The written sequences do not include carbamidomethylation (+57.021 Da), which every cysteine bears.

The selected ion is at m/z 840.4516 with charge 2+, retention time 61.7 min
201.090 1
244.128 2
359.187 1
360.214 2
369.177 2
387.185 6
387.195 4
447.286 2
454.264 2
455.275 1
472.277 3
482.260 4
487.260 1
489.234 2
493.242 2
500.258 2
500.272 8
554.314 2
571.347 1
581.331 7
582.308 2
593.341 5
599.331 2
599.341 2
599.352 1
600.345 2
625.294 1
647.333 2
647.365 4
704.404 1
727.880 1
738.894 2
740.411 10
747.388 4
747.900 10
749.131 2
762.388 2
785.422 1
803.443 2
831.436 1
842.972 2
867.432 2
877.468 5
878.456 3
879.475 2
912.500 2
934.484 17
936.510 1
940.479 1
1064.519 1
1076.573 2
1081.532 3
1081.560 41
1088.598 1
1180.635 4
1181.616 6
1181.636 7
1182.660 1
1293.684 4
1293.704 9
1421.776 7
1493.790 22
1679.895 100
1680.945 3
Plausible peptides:
1. SVAELVFGHFFSLAR (99%)
Mods: none
Precursor mass error: +3.3 ppm
Share of listed intensity explained: 74%
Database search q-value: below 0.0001
Residues whose order the peaks leave open: S1-V2, A3-E4, F11-R15
Fragment annotation:
201.090 1 unassigned
244.128 2 unassigned
359.187 1 unassigned
360.214 2 unassigned
369.177 2 b4-18
387.185 6 b4
387.195 4 unassigned
447.286 2 unassigned
454.264 2 unassigned
455.275 1 unassigned
472.277 3 a5
482.260 4 b5-18
487.260 1 unassigned
489.234 2 unassigned
493.242 2 unassigned
500.258 2 unassigned
500.272 8 b5
554.314 2 unassigned
571.347 1 a6
581.331 7 b6-18
582.308 2 y10-17^2
593.341 5 y5
599.331 2 unassigned
599.341 2 b6
599.352 1 unassigned
600.345 2 unassigned
625.294 1 unassigned
647.333 2 unassigned
647.365 4 y11^2
704.404 1 unassigned
727.880 1 unassigned
738.894 2 y13-17^2
740.411 10 y6
747.388 4 y13^2
747.900 10 unassigned
749.131 2 unassigned
762.388 2 unassigned
785.422 1 b8-18
803.443 2 b8
831.436 1 precursor-18^2
842.972 2 unassigned
867.432 2 unassigned
877.468 5 y7
878.456 3 unassigned
879.475 2 unassigned
912.500 2 a9
934.484 17 y8
936.510 1 unassigned
940.479 1 b9
1064.519 1 y9-17
1076.573 2 unassigned
1081.532 3 unassigned
1081.560 41 y9
1088.598 1 unassigned
1180.635 4 y10
1181.616 6 unassigned
1181.636 7 unassigned
1182.660 1 unassigned
1293.684 4 unassigned
1293.704 9 y11
1421.776 7 unassigned
1493.790 22 y13
1679.895 100 precursor
1680.945 3 unassigned

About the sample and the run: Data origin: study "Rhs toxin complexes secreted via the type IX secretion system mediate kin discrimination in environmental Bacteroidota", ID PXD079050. The sample originates from Chryseobacterium nematophagum. Recorded for this sample: material: culture supernatant (secreted proteins); time: overnight culture; extract: TCA precipitation. Proteolysis was carried out with trypsin. The measurements were made on timsTOF HT.